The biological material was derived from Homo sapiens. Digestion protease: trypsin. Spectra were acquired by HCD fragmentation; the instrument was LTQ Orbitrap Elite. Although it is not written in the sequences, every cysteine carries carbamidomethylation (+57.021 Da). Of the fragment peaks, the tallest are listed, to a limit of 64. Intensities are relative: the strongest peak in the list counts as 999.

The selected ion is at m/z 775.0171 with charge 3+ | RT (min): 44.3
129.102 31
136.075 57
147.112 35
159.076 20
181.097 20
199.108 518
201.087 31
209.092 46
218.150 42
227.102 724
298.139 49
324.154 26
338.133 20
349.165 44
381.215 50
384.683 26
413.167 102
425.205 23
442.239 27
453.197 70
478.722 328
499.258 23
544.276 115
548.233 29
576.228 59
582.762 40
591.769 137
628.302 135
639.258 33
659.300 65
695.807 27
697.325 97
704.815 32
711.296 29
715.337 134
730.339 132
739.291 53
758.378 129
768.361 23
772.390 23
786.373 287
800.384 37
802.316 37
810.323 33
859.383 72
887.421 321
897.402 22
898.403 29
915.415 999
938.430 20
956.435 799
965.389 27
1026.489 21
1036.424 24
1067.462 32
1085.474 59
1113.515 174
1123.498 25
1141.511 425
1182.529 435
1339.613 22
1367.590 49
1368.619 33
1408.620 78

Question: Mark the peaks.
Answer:
| m/z | ion |
|---|---|
| 147.11 | y1 |
| 218.15 | y2 |
| 381.22 | y3 |
| 544.28 | y4 |
| 659.30 | y5 |
| 730.34 | y6 |
| 859.38 | y7 |
| 956.44 | y8 |
| 478.72 | y8++ |
| 1085.47 | y9 |
| 1182.53 | y10 |
| 591.77 | y10++ |
| 1408.62 | y12 |
| 704.82 | y12++ |
| 442.24 | b4 |
| 499.26 | b5 |
| 628.30 | b6 |
| 715.34 | b7 |
| 786.37 | b8 |
| 915.42 | b9 |
| 1141.51 | b11 |
| 1367.59 | b13 |
| 129.10 | y1-H2O |
| 938.43 | y8-H2O |
| 1067.46 | y9-H2O |
| 582.76 | y10-H2O++ |
| 695.81 | y12-H2O++ |
| 697.33 | b7-H2O |
| 349.17 | b7-H2O++ |
| 768.36 | b8-H2O |
| 384.68 | b8-H2O++ |
| 897.40 | b9-H2O |
| 1123.50 | b11-H2O |
| 758.38 | a8 |
| 887.42 | a9 |
| 1113.52 | a11 |
| 1339.61 | a13 |
| 159.08 | internal-SA |
| 199.11 | internal-EP-CO |
| 201.09 | internal-AE |
| 209.09 | internal-EP-H2O |
| 227.10 | internal-EP |
| 298.14 | internal-AEP |
| 324.15 | internal-PEP |
| 413.17 | internal-PEAD |
| 453.20 | internal-EPEP |
| 576.23 | internal-PEADY |
| 639.26 | internal-PEPEAD |
| 739.29 | internal-PEADYY |
| 136.08 | imm(Y) |

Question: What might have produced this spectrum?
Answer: {"DRVAGESAEPEPEPEADYYAK": "secure"}

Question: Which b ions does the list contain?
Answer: b4, b5, b6, b7, b8, b9, b11 and b13.